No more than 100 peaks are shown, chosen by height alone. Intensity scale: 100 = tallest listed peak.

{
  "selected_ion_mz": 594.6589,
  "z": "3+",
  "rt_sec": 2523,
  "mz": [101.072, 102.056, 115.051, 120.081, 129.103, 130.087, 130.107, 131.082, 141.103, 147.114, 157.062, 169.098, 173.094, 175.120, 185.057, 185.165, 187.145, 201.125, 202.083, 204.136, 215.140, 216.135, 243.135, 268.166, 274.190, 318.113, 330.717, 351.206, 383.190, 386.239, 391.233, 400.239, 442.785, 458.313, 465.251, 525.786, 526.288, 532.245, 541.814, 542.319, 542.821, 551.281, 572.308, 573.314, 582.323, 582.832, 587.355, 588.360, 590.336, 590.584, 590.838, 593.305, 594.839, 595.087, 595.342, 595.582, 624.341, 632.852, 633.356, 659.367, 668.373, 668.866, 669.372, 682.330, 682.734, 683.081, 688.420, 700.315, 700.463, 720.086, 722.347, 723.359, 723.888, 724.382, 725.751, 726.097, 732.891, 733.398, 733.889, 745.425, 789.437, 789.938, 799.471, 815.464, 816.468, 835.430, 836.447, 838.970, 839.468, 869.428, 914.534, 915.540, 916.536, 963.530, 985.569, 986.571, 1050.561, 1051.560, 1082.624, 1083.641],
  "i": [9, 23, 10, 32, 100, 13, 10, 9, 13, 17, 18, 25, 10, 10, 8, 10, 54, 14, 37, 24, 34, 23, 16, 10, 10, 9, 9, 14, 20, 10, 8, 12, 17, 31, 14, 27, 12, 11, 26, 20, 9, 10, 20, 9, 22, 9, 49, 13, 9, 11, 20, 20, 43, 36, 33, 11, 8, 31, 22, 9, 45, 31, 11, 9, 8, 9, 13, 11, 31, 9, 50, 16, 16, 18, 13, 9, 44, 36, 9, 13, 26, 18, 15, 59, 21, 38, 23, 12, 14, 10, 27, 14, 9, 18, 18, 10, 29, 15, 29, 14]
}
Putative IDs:
1) TLMGEPAPAVDLEALVR: 99%
Modifications: none | Calculated mass: 1780.9393 Da | Precursor error: +8.7 ppm | Explained intensity: 26% | Bonds covered: 10 of 16 | Protein match: Indolepyruvate oxidoreductase subunit IorA (SAMN02745219_02830, A0A1M6KAT7) | Residues: 472-488
Ions assigned: imm E at 102.056, y1 at 175.120, a2 at 187.145, b2 at 215.140, int. PAV at 268.166, y2 at 274.190, int. MGE at 318.113, y4 at 458.313, b5 at 532.245, y10^2+ at 541.814, y10^2+ isotope at 542.319, y10^2+ 2nd isotope at 542.821, int. PAPAVD at 551.281, y5 at 587.355, y5 isotope at 588.360, b7-H2O at 682.330, y7 at 815.464, y7 isotope at 816.468, y8 at 914.534, y8 isotope at 915.540, y8 2nd isotope at 916.536, y9 at 985.569, y9 isotope at 986.571, y10 at 1082.624

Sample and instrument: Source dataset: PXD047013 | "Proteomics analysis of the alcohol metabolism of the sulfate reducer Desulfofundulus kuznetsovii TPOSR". Sampled organism(s): Desulfofundulus sp. TPOSR. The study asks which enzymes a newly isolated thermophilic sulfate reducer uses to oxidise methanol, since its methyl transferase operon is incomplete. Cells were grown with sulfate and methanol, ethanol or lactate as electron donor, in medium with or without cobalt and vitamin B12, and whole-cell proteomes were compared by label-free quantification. Recorded for this sample: strain: TPOSR (DSM 110707); genome: GCF_011393055.1; material: cells; treatment: lactate (20 mM) as electron donor; time: mid-exponential phase. The peptides result from digestion with trypsin. Acquisition details: instrument Orbitrap Exploris 480, fragmentation HCD.